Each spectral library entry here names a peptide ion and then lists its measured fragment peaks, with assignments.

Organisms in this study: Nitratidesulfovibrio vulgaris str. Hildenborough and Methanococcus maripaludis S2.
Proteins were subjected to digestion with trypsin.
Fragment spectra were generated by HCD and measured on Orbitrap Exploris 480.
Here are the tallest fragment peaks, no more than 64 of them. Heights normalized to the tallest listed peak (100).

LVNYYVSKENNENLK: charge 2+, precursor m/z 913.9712
101.56 | 6%,
101.61 | 11%,
129.10 | 10% "y(1)-H2O",
130.09 | 6% "y(1)-NH3",
136.08 | 12% "imm Y",
147.11 | 15% "y(1)",
185.17 | 43% "a(2)",
213.16 | 35% "b(2)",
250.12 | 29% "internal NY-CO",
260.20 | 13% "y(2)",
278.11 | 18% "internal NY",
327.13 | 5% "internal YY",
327.20 | 77% "b(3)",
374.24 | 16% "y(3)",
377.18 | 7% "internal VNY",
405.18 | 6%,
441.18 | 32% "internal NYY",
445.24 | 6%,
462.27 | 32% "a(4)",
490.27 | 34% "b(4)",
503.29 | 6% "y(4)",
523.22 | 6%,
540.25 | 16% "internal VNYY",
554.26 | 9%,
608.31 | 9%,
617.33 | 9% "y(5)",
625.34 | 13% "a(5)",
636.31 | 9% "b(5)-NH3",
653.33 | 22% "b(5)",
669.34 | 13% "y(11)++",
731.37 | 20% "y(6)",
735.37 | 7% "b(6)-NH3",
750.87 | 17% "y(12)++",
751.37 | 18% "y(12)++ isotope",
752.40 | 9% "b(6)",
799.38 | 9% "y(13)-NH3++",
807.89 | 55% "y(13)++",
816.36 | 5%,
842.41 | 5% "y(7)-H2O",
857.43 | 13% "y(14)++",
857.93 | 16% "y(14)++ isotope",
860.41 | 34% "y(7)",
862.93 | 6%,
863.42 | 9%,
896.45 | 5%,
897.45 | 6%,
904.96 | 5% "p-H2O++",
905.46 | 22% "p-NH3++",
929.44 | 6%,
988.51 | 23% "y(8)",
1028.50 | 6%,
1057.53 | 5% "y(9)-H2O",
1058.52 | 14% "y(9)-NH3",
1059.51 | 7%,
1075.54 | 100% "y(9)",
1157.59 | 11% "y(10)-NH3",
1158.57 | 6%,
1174.61 | 73% "y(10)",
1320.65 | 8% "y(11)-NH3",
1337.67 | 52% "y(11)",
1500.74 | 12% "y(12)",
1501.74 | 12% "y(12) isotope",
1614.79 | 11% "y(13)",
1615.77 | 12%
Confidence in the match: 99%

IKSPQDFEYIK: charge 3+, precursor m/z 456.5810
101.07 | 6% "imm Q",
102.06 | 9% "imm E",
104.05 | 15%,
120.08 | 29% "imm F",
129.10 | 100% "y(1)-H2O",
130.09 | 15% "y(1)-NH3",
136.08 | 25% "imm Y",
147.11 | 29% "y(1)",
157.10 | 4% "internal SP-CO",
185.09 | 6% "internal SP",
198.12 | 4% "internal PQ-CO",
199.64 | 5%,
201.12 | 8%,
216.14 | 6% "internal KS",
222.15 | 5%,
226.12 | 5% "internal PQ",
228.13 | 5%,
242.19 | 10% "b(2)",
260.20 | 18% "y(2)",
263.67 | 5%,
277.12 | 4% "internal FE",
293.11 | 6% "internal EY",
329.22 | 6% "b(3)",
341.15 | 4% "internal PQD",
374.24 | 8%,
392.14 | 8%,
423.26 | 17% "y(3)",
428.18 | 7% "internal SPQD",
440.25 | 8%,
441.25 | 4% "internal KSPQ",
483.77 | 4%,
484.27 | 7%,
487.32 | 10%,
511.74 | 8% "y(8)-NH3++",
512.25 | 5%,
520.26 | 22% "y(8)++",
534.29 | 7% "y(4)-H2O",
539.24 | 5%,
543.36 | 6%,
552.30 | 20% "y(4)",
554.29 | 5%,
555.20 | 5%,
556.28 | 9%,
559.32 | 4%,
563.78 | 7% "y(9)++",
564.99 | 6%,
596.81 | 5%,
605.81 | 4%,
619.31 | 8% "y(10)-NH3++",
619.81 | 16%,
627.82 | 22% "y(10)++",
636.86 | 6%,
652.34 | 4% "b(6)-NH3",
662.35 | 10%,
669.36 | 12% "b(6)",
699.37 | 16% "y(5)",
700.39 | 4%,
726.40 | 8%,
814.40 | 28% "y(6)",
925.43 | 11% "y(7)-NH3",
942.45 | 6%,
1039.51 | 12% "y(8)",
1108.53 | 4% "b(9)",
1126.55 | 6% "y(9)"
Confidence in the match: 99%

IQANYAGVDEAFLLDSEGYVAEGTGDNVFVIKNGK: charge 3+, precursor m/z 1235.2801
120.08 | 11% "imm F",
129.10 | 23% "y(1)-H2O",
131.12 | 34%,
136.08 | 18% "imm Y",
186.09 | 12% "internal AN",
225.12 | 23% "b(2)-NH3",
242.15 | 100% "b(2)",
313.19 | 38% "b(3)",
314.15 | 13% "internal QAN",
318.18 | 34% "y(3)",
349.15 | 31% "internal ANY",
420.19 | 14% "internal ANYA",
427.23 | 24% "b(4)",
432.19 | 12%,
446.27 | 49% "y(4)",
460.18 | 20%,
477.21 | 17% "internal QANY",
508.29 | 11%,
531.23 | 14%,
545.27 | 12%,
559.35 | 41% "y(5)",
562.30 | 21% "a(5)",
573.27 | 16% "b(5)-NH3",
590.29 | 34% "b(5)",
644.31 | 21% "b(6)-NH3",
658.43 | 17% "y(6)",
661.33 | 22% "b(6)",
674.86 | 15% "y(13)++",
732.37 | 12%,
774.91 | 12% "y(15)++",
800.40 | 18% "b(8)-NH3",
805.51 | 26% "y(7)",
817.42 | 20% "b(8)",
891.40 | 14%,
1018.62 | 27% "y(9)",
1042.53 | 20% "y(20)++",
1060.99 | 16%,
1061.50 | 29% "b(10)",
1100.05 | 17% "y(21)++",
1106.54 | 13%,
1156.58 | 19% "y(22)++",
1190.65 | 21% "y(11)",
1191.63 | 12%,
1213.11 | 23% "y(23)++",
1226.62 | 17%,
1227.11 | 13%,
1229.61 | 24% "p-NH3+++",
1286.66 | 19% "y(24)++",
1322.18 | 13% "y(25)++",
1322.70 | 22%,
1348.73 | 41% "y(13)",
1386.70 | 14% "y(26)++",
1444.21 | 46% "y(27)++",
1477.78 | 23% "y(14)",
1493.71 | 13%,
1514.25 | 11%,
1522.25 | 53% "y(29)++",
1548.83 | 33% "y(15)",
1549.73 | 29%,
1557.77 | 55% "y(30)++",
1639.30 | 12% "y(31)++",
1647.90 | 13% "y(16)",
1696.83 | 16%,
1731.84 | 18% "y(33)++"
Confidence in the match: 99%

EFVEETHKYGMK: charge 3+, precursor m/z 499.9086
120.08 | 9% "imm F",
129.10 | 22% "y(1)-H2O",
130.09 | 5% "y(1)-NH3",
136.08 | 8% "imm Y",
147.11 | 8% "y(1)",
159.11 | 6%,
187.11 | 3%,
199.18 | 60%,
201.13 | 2%,
204.14 | 4%,
227.18 | 23%,
229.12 | 3%,
231.11 | 12%,
233.17 | 4%,
249.12 | 6% "a(2)",
315.20 | 3%,
385.74 | 2%,
386.24 | 10%,
386.75 | 21%,
400.26 | 15%,
401.26 | 17%,
406.74 | 4%,
432.72 | 4% "y(7)++",
438.27 | 2%,
442.79 | 6%,
443.29 | 25%,
443.72 | 3%,
450.80 | 2%,
488.24 | 5% "y(8)-H2O++",
491.31 | 3%,
497.25 | 4% "y(8)++",
497.74 | 2%,
498.24 | 5% "y(4)",
528.35 | 6%,
529.36 | 10%,
543.76 | 4%,
552.76 | 19% "y(9)-H2O++",
561.77 | 16% "y(9)++",
593.28 | 3%,
611.30 | 13% "y(10)++",
626.34 | 4% "y(5)",
640.38 | 2%,
641.40 | 3%,
644.38 | 4%,
648.41 | 3%,
649.41 | 7%,
657.40 | 5%,
658.40 | 15%,
659.40 | 16%,
739.36 | 8%,
753.47 | 2%,
754.48 | 4%,
757.45 | 9%,
763.39 | 3% "y(6)",
770.48 | 11%,
771.48 | 54%,
772.48 | 100%,
787.51 | 4%,
812.48 | 7%,
864.44 | 4% "y(7)",
870.54 | 4%,
884.57 | 4%,
885.57 | 16%,
886.41 | 5%
Confidence in the match: 98%

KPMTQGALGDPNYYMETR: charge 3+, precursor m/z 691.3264
104.05 | 4% "imm M",
110.07 | 5%,
120.08 | 6%,
129.10 | 27%,
136.08 | 40% "imm Y",
147.11 | 6%,
167.08 | 5%,
175.12 | 12% "y(1)",
184.11 | 7% "internal PN-CO",
185.16 | 5%,
203.12 | 4%,
212.10 | 36% "internal PN",
226.16 | 5% "b(2)",
251.12 | 6%,
276.17 | 30% "y(2)",
279.12 | 7%,
286.14 | 10% "internal LGD",
299.14 | 5% "internal YY-CO",
322.17 | 6% "b(6)++",
327.13 | 4% "internal YY",
330.15 | 9%,
357.20 | 5% "b(3)",
357.68 | 6% "b(7)++",
375.17 | 11% "internal PNY",
405.21 | 18% "y(3)",
414.21 | 4%,
458.24 | 4% "b(4)",
493.21 | 15%,
500.25 | 7% "b(10)++",
528.73 | 17% "y(8)-NH3++",
536.25 | 69% "y(4)",
537.24 | 67% "y(8)++",
586.28 | 9%,
597.30 | 4%,
643.32 | 23% "b(6)",
682.35 | 5%,
682.84 | 4%,
685.66 | 4%,
686.36 | 4% "a(7)",
687.34 | 7% "b(13)++",
696.35 | 5% "b(7)-H2O",
697.34 | 5% "b(7)-NH3",
699.31 | 99% "y(5)",
714.36 | 67% "b(7)",
724.36 | 4%,
758.04 | 4%,
799.45 | 4% "a(8)",
827.45 | 20% "b(8)",
835.42 | 4%,
862.38 | 59% "y(6)",
871.40 | 9%,
884.47 | 14% "b(9)",
901.49 | 4%,
959.40 | 9% "y(7)-NH3",
976.42 | 39% "y(7)",
981.49 | 12% "b(10)-H2O",
987.39 | 10%,
999.49 | 100% "b(10)",
1056.45 | 20% "y(8)-NH3",
1073.48 | 58% "y(8)",
1188.50 | 4% "y(9)",
1210.59 | 15% "b(12)",
1228.50 | 4% "y(10)-NH3",
1245.53 | 12% "y(10)"
Confidence in the match: 99%